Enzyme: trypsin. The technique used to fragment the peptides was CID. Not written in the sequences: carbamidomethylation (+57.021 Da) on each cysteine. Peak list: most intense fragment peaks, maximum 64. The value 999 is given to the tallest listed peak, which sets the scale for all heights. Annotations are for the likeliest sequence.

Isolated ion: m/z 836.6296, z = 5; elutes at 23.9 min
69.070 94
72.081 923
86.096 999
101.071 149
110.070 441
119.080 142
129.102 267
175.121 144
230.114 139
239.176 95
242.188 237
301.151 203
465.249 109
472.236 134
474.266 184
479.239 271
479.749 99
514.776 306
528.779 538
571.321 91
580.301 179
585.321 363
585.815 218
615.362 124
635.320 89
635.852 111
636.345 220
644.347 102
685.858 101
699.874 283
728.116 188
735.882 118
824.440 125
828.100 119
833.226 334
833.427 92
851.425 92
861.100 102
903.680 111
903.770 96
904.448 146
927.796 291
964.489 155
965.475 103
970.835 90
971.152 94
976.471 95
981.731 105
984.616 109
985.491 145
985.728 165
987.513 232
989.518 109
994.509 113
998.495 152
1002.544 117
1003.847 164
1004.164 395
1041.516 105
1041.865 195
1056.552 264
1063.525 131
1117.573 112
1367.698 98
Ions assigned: 175.121: y1 +R | 474.266: y4 +VEA | 987.513: y10 | 903.770: y24 3+ | 1003.847: y27 3+ +TQA | 1041.516: y28 3+ +I | 242.188: b2 +IK | 479.239: b8 2+ | 1056.552: b9 +V | 528.779: b9 2+ | 585.321: b10 2+ +I | 635.852: b11 2+ +T | 699.874: b12 2+ +Q | 985.491: y18-NH3 2+ | 230.114: internal TQ | 301.151: internal TQA | 72.081: imm. V | 86.096: imm. L/I | 101.071: imm. Q | 110.070: imm. H
ID: IKYTHNEAVITQAEVEEVHQFTPFHEITGGNAIVEAR via the M+1 peak
P(correct): 45%
Could also be: IKYTHNEAVITQAEVEEVHQFTPFHEITGGN(deam)AIVEAR (confidence 10%); IKYTHNEAVITQAEVEEVHQ(deam)FTPFHEITGGNAIVEAR (confidence 10%)
Observed mass: 4178.112 Da (M+1 peak)